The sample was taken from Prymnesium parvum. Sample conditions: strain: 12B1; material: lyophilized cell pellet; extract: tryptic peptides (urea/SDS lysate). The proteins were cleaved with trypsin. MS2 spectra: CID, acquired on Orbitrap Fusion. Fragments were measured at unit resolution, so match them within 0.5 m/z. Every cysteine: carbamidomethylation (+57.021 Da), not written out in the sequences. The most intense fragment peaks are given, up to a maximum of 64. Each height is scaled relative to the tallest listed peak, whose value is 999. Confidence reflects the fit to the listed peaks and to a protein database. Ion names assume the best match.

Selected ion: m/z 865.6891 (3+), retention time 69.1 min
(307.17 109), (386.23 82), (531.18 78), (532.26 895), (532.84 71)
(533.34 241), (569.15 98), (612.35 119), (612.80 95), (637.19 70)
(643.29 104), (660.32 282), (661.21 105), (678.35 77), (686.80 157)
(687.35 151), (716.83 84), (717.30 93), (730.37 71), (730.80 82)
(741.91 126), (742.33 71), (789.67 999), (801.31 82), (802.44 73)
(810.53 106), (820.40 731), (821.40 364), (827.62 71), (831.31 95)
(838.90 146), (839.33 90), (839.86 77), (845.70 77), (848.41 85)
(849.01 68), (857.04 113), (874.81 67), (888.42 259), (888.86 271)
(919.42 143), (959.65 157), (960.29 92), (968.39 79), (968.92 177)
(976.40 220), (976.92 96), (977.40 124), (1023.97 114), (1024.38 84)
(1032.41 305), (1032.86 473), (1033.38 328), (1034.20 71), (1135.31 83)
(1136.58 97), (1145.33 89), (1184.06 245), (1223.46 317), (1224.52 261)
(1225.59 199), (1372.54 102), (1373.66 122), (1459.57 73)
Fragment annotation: 307.17 is y2, 532.26 is y4, 660.32 is y5, 820.40 is y6, 919.42 is y7, 976.40 is y8, 1223.46 is y10, 612.35 is y10²⁺, 845.70 is y14²⁺, 1033.38 is y17²⁺, 1135.31 is y19²⁺, 789.67 is y20³⁺, 827.62 is y21³⁺, 531.18 is b5, 678.35 is b6, 637.19 is b11²⁺, 1372.54 is b12, 686.80 is b12²⁺, 1459.57 is b13, 730.80 is b13²⁺, 810.53 is b14²⁺, 838.90 is b15²⁺, 888.86 is b16²⁺, 968.39 is b17²⁺, 1032.41 is b18²⁺, 1145.33 is b20²⁺, 643.29 is y5-NH3, 801.31 is b14-H2O²⁺, 959.65 is y16²⁺ or b17-H2O²⁺, 1136.58 is y9 or b20-NH3²⁺, 821.40 is y6+i, 1224.52 is y10+i
ID: DNPGFM(ox)NLHCAVSCGVCQPQCK
Chance of being right: 0.99
Modifications: oxidation on M6 | Molecular formula: C104H163N33O35S5 | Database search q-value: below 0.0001 | Measured neutral mass: 2594.045 Da | Order not shown by the fragments: G4-F5, N7-L8, H9-A11, P19-Q20, C21-K22